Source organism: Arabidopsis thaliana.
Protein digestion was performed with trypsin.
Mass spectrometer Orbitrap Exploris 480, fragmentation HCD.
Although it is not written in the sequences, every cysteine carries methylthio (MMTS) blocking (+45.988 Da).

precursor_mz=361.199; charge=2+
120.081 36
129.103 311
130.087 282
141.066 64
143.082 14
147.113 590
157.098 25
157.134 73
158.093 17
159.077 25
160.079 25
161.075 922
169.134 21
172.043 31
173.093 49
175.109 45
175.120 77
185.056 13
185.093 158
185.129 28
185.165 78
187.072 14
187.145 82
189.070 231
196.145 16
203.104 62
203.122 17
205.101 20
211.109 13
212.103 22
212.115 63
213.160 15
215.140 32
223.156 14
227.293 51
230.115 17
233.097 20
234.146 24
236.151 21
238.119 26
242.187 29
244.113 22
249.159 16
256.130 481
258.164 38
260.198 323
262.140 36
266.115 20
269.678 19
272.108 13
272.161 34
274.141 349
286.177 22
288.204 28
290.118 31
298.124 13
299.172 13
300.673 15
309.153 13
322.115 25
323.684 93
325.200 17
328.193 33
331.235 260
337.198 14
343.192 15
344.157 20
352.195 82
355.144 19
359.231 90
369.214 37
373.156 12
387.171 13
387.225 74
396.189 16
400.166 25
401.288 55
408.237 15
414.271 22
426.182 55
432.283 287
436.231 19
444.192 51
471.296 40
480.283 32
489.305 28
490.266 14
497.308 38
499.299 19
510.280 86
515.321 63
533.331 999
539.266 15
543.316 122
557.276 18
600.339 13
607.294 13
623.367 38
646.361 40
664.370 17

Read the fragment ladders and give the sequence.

The precursor is at m/z 361.199, its charge is 2+, and its neutral mass is 720.383 Da.

y series, read from the C-terminus, beginning at water plus a proton (19.018):
y1 147.113: +128.095 = K
y2 260.198: +113.085 = L/I
y3 331.235: +71.037 = A
y4 432.283: +101.048 = T
y5 533.331: +101.048 = T
y6 664.370: +131.039 = M
From the final y ion to the full peptide (MH+): 57.02 = G

b ladder, starting at 1.007 for a proton, read from the N-terminus:
b2 189.070: +188.063 = possibly G + M, or S + T
b3 290.118: +101.048 = T

GMTTAIK, calculated mass 720.384 Da, is the peptide that was matched. The masses do not tell L from I, so that choice is not read from the ladders.

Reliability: 0.99
Fragment annotation: y1-H2O (129.103); y1-NH3 (130.087); y1 (147.113); int AI-CO (157.134); a2 (161.075); int TA (173.093); int TT-CO (175.109); int TT-H2O (185.093); int AI (185.129); b2 (189.070); int TT (203.104); int MT-CO (205.101); int MT (233.097); y2-H2O (242.187); int TTA-H2O (256.130); y5-H2O(2+) (258.164); y2 (260.198); b3-H2O (272.108); int TTA (274.141); int TAI (286.177); b3 (290.118); y6-H2O(2+) (323.684); y3 (331.235); precursor-H2O(2+) (352.195); b4-H2O (373.156); int TTAI (387.225); y4-H2O (414.271); y4 (432.283); b5-H2O (444.192); y5-H2O (515.321); y5 (533.331); b6-H2O (557.276); y6-H2O (646.361); y6 (664.370)